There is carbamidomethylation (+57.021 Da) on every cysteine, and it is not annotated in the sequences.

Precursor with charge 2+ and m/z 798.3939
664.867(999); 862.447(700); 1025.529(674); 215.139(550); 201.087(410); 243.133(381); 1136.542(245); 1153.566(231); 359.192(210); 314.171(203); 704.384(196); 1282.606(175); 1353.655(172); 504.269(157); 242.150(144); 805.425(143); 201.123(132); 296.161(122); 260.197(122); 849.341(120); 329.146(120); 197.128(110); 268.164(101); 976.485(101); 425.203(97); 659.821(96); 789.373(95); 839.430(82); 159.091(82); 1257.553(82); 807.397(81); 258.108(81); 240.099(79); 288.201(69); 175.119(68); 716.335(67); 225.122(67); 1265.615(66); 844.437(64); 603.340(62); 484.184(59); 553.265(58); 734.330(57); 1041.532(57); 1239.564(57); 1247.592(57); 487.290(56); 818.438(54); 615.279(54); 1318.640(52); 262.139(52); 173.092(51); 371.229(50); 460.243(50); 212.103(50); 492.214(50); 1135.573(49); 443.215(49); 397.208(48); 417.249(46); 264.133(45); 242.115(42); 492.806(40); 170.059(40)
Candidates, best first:
- ELAEQYGTTVDEIK | confident
PTMs: none | Error: +0.4 ppm | Intensity explained: 65% | Bond coverage: 10 of 13 | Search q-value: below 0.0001 | Protein match: Trigger factor (tig, O67358) | Residues: 408-421 | Protein's organism: Aquifex aeolicus | Observed mass: 1594.773 Da | Residues whose order the peaks leave open: E1-L2, D11-E12, I13-K14
Peak assignments: 173.09: int AE-CO, 201.09: int AE, 201.12: int TV, 215.14: a2, 225.12: b2-H2O, 240.10: int EQ-H2O, 243.13: b2, 258.11: int EQ, 260.20: y2, 296.16: b3-H2O, 314.17: b3, 329.15: int AEQ, 359.19: int GTTV, 371.23: y3-H2O, 425.20: b4-H2O, 443.22: b4, 504.27: y4, 553.27: b5-H2O, 603.34: y5, 704.38: y6, 716.34: b6-H2O, 734.33: b6, 789.37: parent-H2O 2+, 805.43: y7, 844.44: y8-H2O, 862.45: y8, 1025.53: y9, 1135.57: y10-H2O, 1136.54: y10-NH3, 1153.57: y10, 1282.61: y11, 1353.66: y12

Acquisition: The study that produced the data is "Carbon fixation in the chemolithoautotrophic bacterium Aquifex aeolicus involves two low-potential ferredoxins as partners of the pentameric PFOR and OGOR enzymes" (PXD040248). Sample: Aquifex aeolicus. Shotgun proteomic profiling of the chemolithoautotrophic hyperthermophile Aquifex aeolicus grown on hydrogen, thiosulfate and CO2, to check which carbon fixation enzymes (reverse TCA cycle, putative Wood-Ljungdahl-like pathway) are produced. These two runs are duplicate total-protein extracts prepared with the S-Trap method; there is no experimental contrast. Conditions of this sample: strain: VF5; material: cells; medium: SME mineral medium with thiosulfate under H2/CO2; time: late exponential phase; extract: total protein extract (5% SDS), S-Trap digestion. Enzymatic digestion was performed using trypsin. Fragmentation was carried out by HCD, with Q Exactive as the instrument.